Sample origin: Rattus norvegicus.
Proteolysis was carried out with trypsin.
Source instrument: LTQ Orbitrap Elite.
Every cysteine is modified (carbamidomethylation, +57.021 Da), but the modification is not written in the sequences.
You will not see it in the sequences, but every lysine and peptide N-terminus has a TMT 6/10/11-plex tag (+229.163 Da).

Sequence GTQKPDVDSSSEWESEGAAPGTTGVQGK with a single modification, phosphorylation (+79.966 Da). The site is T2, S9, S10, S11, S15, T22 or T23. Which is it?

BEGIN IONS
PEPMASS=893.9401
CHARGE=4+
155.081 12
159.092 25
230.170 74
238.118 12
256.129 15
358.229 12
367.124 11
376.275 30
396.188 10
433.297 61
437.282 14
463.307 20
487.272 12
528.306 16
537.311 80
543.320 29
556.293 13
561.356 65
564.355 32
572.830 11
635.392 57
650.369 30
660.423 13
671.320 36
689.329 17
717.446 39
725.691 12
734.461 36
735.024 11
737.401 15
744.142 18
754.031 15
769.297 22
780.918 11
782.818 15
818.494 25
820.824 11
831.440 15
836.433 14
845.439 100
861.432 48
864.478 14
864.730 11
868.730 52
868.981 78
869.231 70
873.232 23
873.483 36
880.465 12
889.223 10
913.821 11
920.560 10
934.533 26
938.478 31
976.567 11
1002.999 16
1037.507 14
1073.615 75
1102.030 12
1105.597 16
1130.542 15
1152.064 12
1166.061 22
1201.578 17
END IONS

Localization to S15 is in line with b12^2+ at 845.439, b13^2+ at 938.478 and b14^2+ at 1002.999; localization to S11 is not. S15 accounts for b12^2+ at 845.439, b13^2+ at 938.478 and b14^2+ at 1002.999, which S10 cannot do. S15 accounts for b12^2+ at 845.439, b13^2+ at 938.478 and b14^2+ at 1002.999, which S9 cannot do. The modification lies on S15, hence GTQKPDVDSSSEWES[Phospho]EGAAPGTTGVQGK.

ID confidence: almost certain
Peaks accounted for:
b12^2+ 845.439
y9^2+ 537.311
y9 1073.615
whole tag 230.170
y3 561.356
y2 433.297
y5 717.446
b13^2+ 938.478
b8^2+ 650.369
y1 376.275
b6^2+ 543.320
y6 818.494
imm(W) 159.092
b18-H3PO4^2+ 1166.061
b19-H3PO4^2+ 1201.578
b14^2+ 1002.999
y9-H2O^2+ 528.306
internal-PGT 256.129
b17-H3PO4^2+ 1130.542
b10^2+ 737.401
b12-H2O^2+ 836.433
b4^2+ 437.282
b15-H3PO4^2+ 1037.507
y4 660.423
internal-PG 155.081
internal-PGT-H2O 238.118
b16-H3PO4^2+ 1102.030
y8 976.567
b11^2+ 780.918
y10^2+ 572.830